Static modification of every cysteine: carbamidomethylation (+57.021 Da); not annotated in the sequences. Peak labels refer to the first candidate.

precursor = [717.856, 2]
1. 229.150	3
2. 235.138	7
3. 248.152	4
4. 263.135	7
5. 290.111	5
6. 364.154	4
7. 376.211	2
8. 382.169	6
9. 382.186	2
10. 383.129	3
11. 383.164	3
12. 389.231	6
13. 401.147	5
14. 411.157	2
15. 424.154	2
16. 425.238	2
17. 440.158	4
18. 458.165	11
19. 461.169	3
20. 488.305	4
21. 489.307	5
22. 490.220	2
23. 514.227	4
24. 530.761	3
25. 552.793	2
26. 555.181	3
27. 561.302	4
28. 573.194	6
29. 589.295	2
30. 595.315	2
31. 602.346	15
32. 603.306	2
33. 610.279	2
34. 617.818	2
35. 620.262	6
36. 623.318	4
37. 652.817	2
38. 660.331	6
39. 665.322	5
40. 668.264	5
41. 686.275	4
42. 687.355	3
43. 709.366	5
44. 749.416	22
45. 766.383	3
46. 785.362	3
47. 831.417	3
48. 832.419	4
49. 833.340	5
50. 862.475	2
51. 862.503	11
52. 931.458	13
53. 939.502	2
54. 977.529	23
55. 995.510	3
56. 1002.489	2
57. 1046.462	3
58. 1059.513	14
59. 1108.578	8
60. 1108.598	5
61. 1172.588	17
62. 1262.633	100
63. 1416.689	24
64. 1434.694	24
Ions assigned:
mz,ion
389.231,y3
488.305,y4
602.346,y5
749.416,y6
862.503,y7
977.529,y8
1108.578,y9
1262.633,y11
660.331,y12^2
458.165,b5
573.194,b6
686.275,b7
833.340,b8
1046.462,b10
623.318,y11-NH3^2
440.158,b5-H2O
555.181,b6-H2O
668.264,b7-H2O
401.147,PGMD internal
514.227,PGMDL internal
Proposed peptides:
1) DGPGMDLFNVLEK, probable, 90%
Molecular formula: C63H99N15O21S
Theoretical neutral mass: 1433.6861 Da
Intensity explained: 53%
Neutral mass: 1433.697 Da
Residues the ladder does not order: P3-G4, L11-K13
Probably mixed in: YVIGAFEM[+15.9949]LFTK (2+), giving b2 263.135, y7 931.458, y8 1002.489, y9 1059.513, y10 1172.588

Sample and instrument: For digestion, trypsin was used.